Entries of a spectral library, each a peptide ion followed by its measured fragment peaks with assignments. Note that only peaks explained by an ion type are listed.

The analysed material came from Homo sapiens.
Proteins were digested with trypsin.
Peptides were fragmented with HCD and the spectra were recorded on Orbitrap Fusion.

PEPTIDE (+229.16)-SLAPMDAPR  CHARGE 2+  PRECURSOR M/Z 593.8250
{158.092, 138} = y(1)-NH3
{169.096, 45} = int. AP
{175.118, 482} = y(1)
{230.170, 932} = tag ion
{255.145, 447} = y(2)-NH3
{272.171, 162} = y(2)
{289.206, 82} = a(1)
{317.202, 313} = b(1)
{325.198, 43} = y(3)-H2O
{326.180, 96} = y(3)-NH3
{343.208, 999} = y(3)
{344.128, 218} = int. PMD
{402.292, 133} = a(2)
{412.279, 125} = b(2)-H2O
{415.163, 77} = int. APMD
{430.285, 344} = b(2)
{473.329, 114} = a(3)
{501.322, 642} = b(3)
{669.298, 54} = y(6)-NH3
{686.328, 169} = y(6)
{844.443, 585} = b(6)
{870.456, 58} = y(8)
{915.480, 95} = b(7)
Estimated probability: 99%

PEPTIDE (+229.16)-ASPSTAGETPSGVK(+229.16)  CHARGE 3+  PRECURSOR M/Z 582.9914
{157.097, 115} = int. GV
{185.092, 128} = int. SP
{187.072, 197} = int. GE
{224.102, 94} = int. PSG-H2O
{230.170, 967} = tag ion
{242.114, 145} = int. PSG
{273.213, 70} = a(1)
{288.120, 101} = int. GET
{301.206, 133} = b(1)
{358.729, 301} = y(5)^2
{360.247, 86} = a(2)
{376.275, 925} = y(1)
{388.239, 333} = b(2)
{475.343, 178} = y(2)
{532.365, 528} = y(3)
{554.313, 153} = b(4)-H2O
{572.324, 234} = b(4)
{619.397, 695} = y(4)
{655.359, 294} = b(5)-H2O
{673.369, 413} = b(5)
{716.449, 999} = y(5)
{726.398, 75} = b(6)-H2O
{744.411, 303} = b(6)
{801.429, 462} = b(7)
{817.495, 104} = y(6)
{902.471, 203} = a(8)
{930.470, 372} = b(8)
Estimated probability: 99%

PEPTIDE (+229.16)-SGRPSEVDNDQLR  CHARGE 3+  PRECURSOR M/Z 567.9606
{158.092, 272} = y(1)-NH3
{175.118, 938} = y(1)
{230.170, 999} = tag ion
{265.665, 218} = b(3)^2
{271.176, 98} = y(2)-NH3
{288.199, 86} = y(2)
{317.203, 82} = b(1)
{374.225, 88} = b(2)
{416.260, 581} = y(3)
{422.231, 145} = b(6)^2
{471.763, 84} = b(7)^2
{513.298, 527} = b(3)-NH3
{529.276, 607} = b(8)^2
{531.292, 92} = y(4)
{561.960, 85} = p-H2O^3
{586.299, 247} = b(9)^2
{635.300, 87} = b(10)-NH3^2
{643.811, 715} = b(10)^2
{645.331, 467} = y(5)
{697.387, 125} = b(5)-NH3
{707.841, 270} = b(11)^2
{760.359, 311} = y(6)
{826.423, 204} = b(6)-NH3
{859.421, 263} = y(7)
{988.471, 122} = y(8)
{1172.551, 283} = y(10)
Estimated probability: 99%

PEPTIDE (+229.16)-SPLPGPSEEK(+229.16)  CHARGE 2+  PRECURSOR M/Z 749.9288
{155.081, 46} = int. PG
{183.149, 80} = int. PL-CO
{211.143, 44} = int. PL
{230.170, 835} = tag ion
{289.207, 215} = a(1)
{317.201, 514} = b(1)
{376.275, 255} = y(1)
{409.726, 84} = y(5)^2
{414.253, 55} = b(2)
{438.236, 30} = y(6)^2
{468.208, 24} = int. PGPSE
{486.762, 248} = y(7)^2
{499.343, 318} = a(3)
{505.317, 157} = y(2)
{527.337, 392} = b(3)
{597.247, 37} = int. PGPSEE
{634.357, 81} = y(3)
{721.391, 65} = y(4)
{740.927, 37} = p-H2O^2
{818.439, 220} = y(5)
{875.464, 194} = y(6)
{954.509, 63} = y(7)-H2O
{972.518, 999} = y(7)
{994.547, 27} = b(8)
{1123.578, 30} = b(9)
{1182.651, 214} = y(9)
Estimated probability: 99%

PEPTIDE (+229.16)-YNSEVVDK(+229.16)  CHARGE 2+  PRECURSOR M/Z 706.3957
{230.170, 999} = tag ion
{359.246, 29} = y(1)-NH3
{365.238, 133} = a(1)
{376.276, 561} = y(1)
{393.234, 128} = b(1)
{479.279, 47} = a(2)
{491.301, 128} = y(2)
{507.276, 117} = b(2)
{566.317, 39} = a(3)
{590.372, 137} = y(3)
{594.305, 65} = b(3)
{689.436, 84} = y(4)
{695.361, 91} = a(4)
{697.395, 42} = p-H2O^2
{697.887, 77} = p-NH3^2
{723.353, 288} = b(4)
{794.422, 47} = a(5)
{818.490, 32} = y(5)
{822.420, 235} = b(5)
{905.510, 63} = y(6)
{921.485, 108} = b(6)
{1019.553, 129} = y(7)
{1036.515, 221} = b(7)
Estimated probability: 99%

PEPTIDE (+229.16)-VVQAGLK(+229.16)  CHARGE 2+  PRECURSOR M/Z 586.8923
{230.170, 999} = tag ion
{301.242, 176} = a(1)
{329.238, 271} = b(1)
{376.276, 320} = y(1)
{400.314, 39} = a(2)
{428.305, 115} = b(2)
{489.357, 47} = y(2)
{528.369, 37} = a(3)
{546.379, 106} = y(3)
{556.369, 159} = b(3)
{578.381, 44} = p-NH3^2
{617.416, 160} = y(4)
{627.401, 106} = b(4)
{684.427, 75} = b(5)
{728.444, 51} = y(5)-NH3
{745.479, 72} = y(5)
{844.542, 184} = y(6)
Estimated probability: 99%